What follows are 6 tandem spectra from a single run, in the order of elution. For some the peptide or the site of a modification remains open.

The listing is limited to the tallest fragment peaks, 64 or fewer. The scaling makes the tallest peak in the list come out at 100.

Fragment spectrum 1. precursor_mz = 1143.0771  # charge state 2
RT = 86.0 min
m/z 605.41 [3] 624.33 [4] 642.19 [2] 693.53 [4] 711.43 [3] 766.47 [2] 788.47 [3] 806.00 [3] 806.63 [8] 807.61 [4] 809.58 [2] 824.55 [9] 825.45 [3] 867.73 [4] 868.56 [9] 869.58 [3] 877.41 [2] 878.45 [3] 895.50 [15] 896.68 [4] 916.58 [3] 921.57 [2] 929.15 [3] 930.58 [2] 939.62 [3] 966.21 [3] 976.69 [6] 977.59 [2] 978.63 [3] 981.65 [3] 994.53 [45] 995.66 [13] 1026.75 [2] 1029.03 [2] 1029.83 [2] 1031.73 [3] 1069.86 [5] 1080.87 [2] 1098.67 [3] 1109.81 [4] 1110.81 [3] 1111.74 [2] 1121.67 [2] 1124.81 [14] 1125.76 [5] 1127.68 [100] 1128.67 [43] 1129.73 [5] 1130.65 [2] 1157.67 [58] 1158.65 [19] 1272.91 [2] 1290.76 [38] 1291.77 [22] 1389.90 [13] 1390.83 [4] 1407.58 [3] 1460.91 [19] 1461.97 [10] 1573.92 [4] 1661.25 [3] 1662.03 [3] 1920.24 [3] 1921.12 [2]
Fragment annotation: y5 (605.41); y10 (1127.68); y11 (1290.76); y12 (1389.90); y13 (1460.91); y14 (1573.92); b7 (624.33); b8 (711.43); b9 (824.55); b10 (895.50); b11 (994.53); b12 (1157.67); y7-17 (788.47); y8-17 (916.58); b8-18 (693.53); b9-18 (806.63); b10-18 (877.41); b10-17 (878.45); b11-18 (976.69); b9-18 M+1 (807.61); b9 M+1 (825.45); b10 M+1 (896.68); b11 M+1 (995.66); y10 M+1 (1128.67); b12 M+1 (1158.65); y11 M+1 (1291.77); y12 M+1 (1390.83); y13 M+1 (1461.97)
Proposed sequence: AGVHSGDSIAVYPPQSLTEDIK via the M+1 peak (99%)
Modified residues: none
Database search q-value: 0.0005

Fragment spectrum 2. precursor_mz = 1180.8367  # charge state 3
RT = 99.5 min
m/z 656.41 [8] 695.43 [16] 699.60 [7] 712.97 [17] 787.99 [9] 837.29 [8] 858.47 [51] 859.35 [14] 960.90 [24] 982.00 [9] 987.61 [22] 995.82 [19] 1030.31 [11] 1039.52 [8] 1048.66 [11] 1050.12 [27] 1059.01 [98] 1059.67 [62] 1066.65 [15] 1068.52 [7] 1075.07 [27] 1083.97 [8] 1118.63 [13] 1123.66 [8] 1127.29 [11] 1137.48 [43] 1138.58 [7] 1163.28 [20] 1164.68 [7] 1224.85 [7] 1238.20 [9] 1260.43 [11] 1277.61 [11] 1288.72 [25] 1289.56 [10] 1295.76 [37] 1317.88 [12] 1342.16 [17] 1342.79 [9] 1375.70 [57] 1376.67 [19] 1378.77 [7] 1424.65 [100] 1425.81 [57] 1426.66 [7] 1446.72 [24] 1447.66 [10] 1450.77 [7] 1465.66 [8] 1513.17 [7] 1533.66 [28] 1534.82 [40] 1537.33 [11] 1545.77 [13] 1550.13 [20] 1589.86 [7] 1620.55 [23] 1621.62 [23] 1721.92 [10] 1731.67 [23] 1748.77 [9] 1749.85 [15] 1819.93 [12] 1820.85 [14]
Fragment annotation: y5 (695.43); y6 (858.47); y7 (987.61); y9 (1288.72); y10 (1375.70); y11 (1446.72); y12 (1533.66); y13 (1620.55); y14 (1748.77); y15 (1819.93); y18^2 (1059.01); y19^2 (1123.66); y22^2 (1238.20); y29^2 (1550.13); b11 (1066.65); b12 (1137.48); b13 (1224.85); b14 (1295.76); b15 (1424.65); b15^2 (712.97); b18 (1721.92); b20^2 (960.90); b23^2 (1083.97); b24^2 (1127.29); b27^2 (1342.16); b30^2 (1545.77); y18-18^2 (1050.12); b17-18^2 (787.99); b26^2 or b14-18 (1277.61); y6 M+1 (859.35); b12 M+1 (1138.58); y9 M+1 (1289.56); y10 M+1 (1376.67); b15 M+1 (1425.81); y11 M+1 (1447.66); y13 M+1 (1621.62); y15 M+1 (1820.85)
Proposed sequence: LDVN[+0.9840]GAHAESAASAEPAEAQSSASDWEYDEFER (60%)

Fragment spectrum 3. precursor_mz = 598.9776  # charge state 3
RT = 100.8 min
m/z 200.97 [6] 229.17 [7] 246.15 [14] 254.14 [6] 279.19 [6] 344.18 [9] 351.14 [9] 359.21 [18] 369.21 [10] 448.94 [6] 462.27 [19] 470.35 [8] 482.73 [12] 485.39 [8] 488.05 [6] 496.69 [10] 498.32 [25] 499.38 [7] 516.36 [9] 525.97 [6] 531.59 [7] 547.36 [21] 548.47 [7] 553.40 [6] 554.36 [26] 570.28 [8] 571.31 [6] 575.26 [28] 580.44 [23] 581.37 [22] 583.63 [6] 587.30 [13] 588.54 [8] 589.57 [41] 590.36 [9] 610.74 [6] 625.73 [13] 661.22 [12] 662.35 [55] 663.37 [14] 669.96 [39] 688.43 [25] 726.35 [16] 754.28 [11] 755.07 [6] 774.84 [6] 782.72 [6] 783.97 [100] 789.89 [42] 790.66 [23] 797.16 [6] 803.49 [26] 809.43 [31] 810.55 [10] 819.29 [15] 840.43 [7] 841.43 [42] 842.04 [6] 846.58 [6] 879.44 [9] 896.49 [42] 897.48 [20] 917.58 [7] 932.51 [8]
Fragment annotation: y2 (246.15); y4 (462.27); y5 (575.26); y6 (688.43); y7 (803.49); y12^2 (669.96); y13^2 (726.35); y14^2 (783.97); y15^2 (841.43); b3 (344.18); b8 (879.44); b9^2 (496.69); b10^2 (554.36); b11^2 (610.74)
Proposed sequence: LDDIGH[+57.0215]NGLDLISEVK (65%)

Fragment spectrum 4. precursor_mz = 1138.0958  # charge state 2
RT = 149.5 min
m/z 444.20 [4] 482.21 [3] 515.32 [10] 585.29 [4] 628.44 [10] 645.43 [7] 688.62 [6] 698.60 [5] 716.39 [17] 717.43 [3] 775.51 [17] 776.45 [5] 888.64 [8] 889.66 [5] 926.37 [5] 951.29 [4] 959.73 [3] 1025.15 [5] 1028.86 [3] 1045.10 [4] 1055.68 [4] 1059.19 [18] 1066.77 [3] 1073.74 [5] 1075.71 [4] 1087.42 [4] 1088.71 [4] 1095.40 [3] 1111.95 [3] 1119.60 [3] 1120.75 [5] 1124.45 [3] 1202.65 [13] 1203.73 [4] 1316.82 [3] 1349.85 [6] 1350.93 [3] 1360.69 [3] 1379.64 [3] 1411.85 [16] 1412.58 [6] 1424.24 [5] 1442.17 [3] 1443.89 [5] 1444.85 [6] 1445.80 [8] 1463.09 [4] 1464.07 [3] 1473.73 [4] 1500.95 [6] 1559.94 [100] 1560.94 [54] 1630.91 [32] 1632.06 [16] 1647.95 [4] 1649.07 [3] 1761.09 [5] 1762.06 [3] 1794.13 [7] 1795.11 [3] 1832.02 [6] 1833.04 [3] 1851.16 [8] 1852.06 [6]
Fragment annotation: y4 (444.20); y5 (515.32); y6 (628.44); y7 (775.51); y8 (888.64); y9 (959.73); y10 (1088.71); y11 (1202.65); y12 (1349.85); y14 (1559.94); y15 (1630.91); y16 (1794.13); y17 (1851.16); b5 (482.21); b6 (645.43); b7 (716.39); b10 (1073.74); b12 (1316.82); b14 (1500.95); b15 (1647.95); b16 (1761.09); b17 (1832.02); y13-18 (1444.85); y13-17 (1445.80); b10-18 (1055.68); b7 M+1 (717.43); y7 M+1 (776.45); y8 M+1 (889.66); y11 M+1 (1203.73); y12 M+1 (1350.93); y14 M+1 (1560.94); y15 M+1 (1632.06); b15 M+1 (1649.07); b16 M+1 (1762.06); y16 M+1 (1795.11); y17 M+1 (1852.06)
Proposed sequence: PVDLGYAPLFNEALFIAGPDR (99%)
Modified residues: none
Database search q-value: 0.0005

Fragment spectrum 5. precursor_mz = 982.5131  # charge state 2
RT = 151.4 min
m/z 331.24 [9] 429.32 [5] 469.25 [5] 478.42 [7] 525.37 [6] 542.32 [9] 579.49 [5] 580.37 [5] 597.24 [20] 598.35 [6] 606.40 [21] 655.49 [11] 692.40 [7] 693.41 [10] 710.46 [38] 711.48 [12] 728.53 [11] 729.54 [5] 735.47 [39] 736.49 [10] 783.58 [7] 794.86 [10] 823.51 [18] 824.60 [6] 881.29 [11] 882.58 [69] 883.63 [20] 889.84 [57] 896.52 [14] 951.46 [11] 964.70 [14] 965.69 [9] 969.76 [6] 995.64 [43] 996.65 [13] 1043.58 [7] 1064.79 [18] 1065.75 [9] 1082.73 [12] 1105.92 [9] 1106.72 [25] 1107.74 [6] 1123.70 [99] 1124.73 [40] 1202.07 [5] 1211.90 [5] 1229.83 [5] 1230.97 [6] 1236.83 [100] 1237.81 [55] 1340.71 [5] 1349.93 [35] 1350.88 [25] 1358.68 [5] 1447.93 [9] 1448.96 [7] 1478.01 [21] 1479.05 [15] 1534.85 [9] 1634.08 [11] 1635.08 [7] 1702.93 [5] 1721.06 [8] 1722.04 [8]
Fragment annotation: y3 (331.24); y4 (478.42); y5 (606.40); y6 (735.47); y7 (882.58); y8 (995.64); y9 (1123.70); y10 (1236.83); y11 (1349.93); y12 (1478.01); y15^2 (889.84); b7 (728.53); b9 (969.76); b10 (1082.73); b11 (1229.83); b12 (1358.68); b14 (1634.08); b15 (1721.06); y9-17 (1106.72); b5-18 (469.25); b7-18 (710.46); b8-18 (823.51); b10-18 (1064.79); b11-18 (1211.90); b12-18 (1340.71); b15-18 (1702.93); b7 M+1 (729.54); y6 M+1 (736.49); y7 M+1 (883.63); y8 M+1 (996.65); b10-18 M+1 (1065.75); y9-17 M+1 (1107.74); y9 M+1 (1124.73); y10 M+1 (1237.81); y11 M+1 (1350.88); y12 M+1 (1479.05); b14 M+1 (1635.08); b15 M+1 (1722.04)
Proposed sequence: SVN[+0.9840]GQQIIQLFEQFSPK (85%); else SVNGQ[+0.9840]QIIQLFEQFSPK (5%)
The site of the modification is ambiguous.
Modified residues: deamidation on N3

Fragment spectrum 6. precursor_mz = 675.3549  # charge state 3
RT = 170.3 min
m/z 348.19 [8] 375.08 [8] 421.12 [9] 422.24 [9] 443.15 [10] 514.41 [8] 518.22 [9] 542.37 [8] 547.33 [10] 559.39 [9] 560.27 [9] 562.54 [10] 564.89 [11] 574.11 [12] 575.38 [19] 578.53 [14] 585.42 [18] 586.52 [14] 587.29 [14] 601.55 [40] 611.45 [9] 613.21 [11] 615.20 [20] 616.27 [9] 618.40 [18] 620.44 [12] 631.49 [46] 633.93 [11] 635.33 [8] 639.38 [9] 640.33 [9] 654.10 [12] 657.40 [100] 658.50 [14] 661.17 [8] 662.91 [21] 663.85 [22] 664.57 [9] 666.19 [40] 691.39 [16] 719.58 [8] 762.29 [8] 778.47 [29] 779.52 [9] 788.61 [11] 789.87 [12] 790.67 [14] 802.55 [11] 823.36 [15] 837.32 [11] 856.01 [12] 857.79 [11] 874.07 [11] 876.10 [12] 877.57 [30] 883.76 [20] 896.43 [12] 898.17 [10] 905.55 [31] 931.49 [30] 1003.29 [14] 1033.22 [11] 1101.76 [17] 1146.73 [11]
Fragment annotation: y5 (620.44); y6 (691.39); y7 (778.47); y13^2 (719.58); b8 (905.55); b10 (1146.73); b10^2 (574.11); b15^2 (802.55); y8 or a8 (877.57); y7 M+1 (779.52)
Proposed sequence: TIEELTAFLQVSAEAC[+57.0215]IK via the M+1 peak (55%)

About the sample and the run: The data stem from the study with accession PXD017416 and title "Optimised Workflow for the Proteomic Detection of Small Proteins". The sample was prepared from Bacillus subtilis subsp. subtilis str. 168. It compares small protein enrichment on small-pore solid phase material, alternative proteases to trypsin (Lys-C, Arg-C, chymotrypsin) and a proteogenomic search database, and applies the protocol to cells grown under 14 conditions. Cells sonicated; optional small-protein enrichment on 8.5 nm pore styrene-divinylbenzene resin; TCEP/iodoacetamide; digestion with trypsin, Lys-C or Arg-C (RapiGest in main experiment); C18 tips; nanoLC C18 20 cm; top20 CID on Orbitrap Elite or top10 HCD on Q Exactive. The protease here was trypsin. Acquired with CID fragmentation. Fragment masses are of low resolution, good to about 0.5 m/z.